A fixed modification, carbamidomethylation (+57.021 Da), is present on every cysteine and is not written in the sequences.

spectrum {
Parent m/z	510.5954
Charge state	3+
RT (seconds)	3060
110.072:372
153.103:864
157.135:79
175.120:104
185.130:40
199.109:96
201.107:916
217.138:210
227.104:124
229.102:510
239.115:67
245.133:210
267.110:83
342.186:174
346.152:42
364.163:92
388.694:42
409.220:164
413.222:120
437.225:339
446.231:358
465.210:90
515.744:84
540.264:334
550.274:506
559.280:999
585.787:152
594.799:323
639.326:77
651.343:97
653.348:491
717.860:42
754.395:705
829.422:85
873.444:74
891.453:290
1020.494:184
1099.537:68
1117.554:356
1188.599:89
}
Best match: PMLAPEHTLMSFR [0.99]
Bonds covered: 10 of 12
Species: Homo sapiens
Measured neutral mass: 1528.764 Da
Order taken from the database: P1-M2, S11-F12
Interpreted peaks:
y9^2 559.28
a2 201.11
y6 754.40
b2 229.10
y9-18^2 550.27
y5 653.35
immonium H 110.07
y7^2 446.23
y9 1117.55
y7-18^2 437.23
y4 540.26
y10^2 594.80
y7 891.45
internal ML 245.13
internal ML-28 217.14
y8 1020.49
b3 342.19
y3 409.22
y10-18^2 585.79
internal PE 227.10
b4 413.22
y1 175.12
y11^2 651.34
internal PE-28 199.11
internal PEH 364.16
internal PEHT 465.21
y10 1188.60
internal EH 267.11
internal LA-28 157.14
b6 639.33
y7-18 873.44
y9-18 1099.54
internal HT 239.12
b7^2 388.69
internal PEH-18 346.15
internal LA 185.13

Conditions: The material is from Homo sapiens. Fragmentation was done with HCD.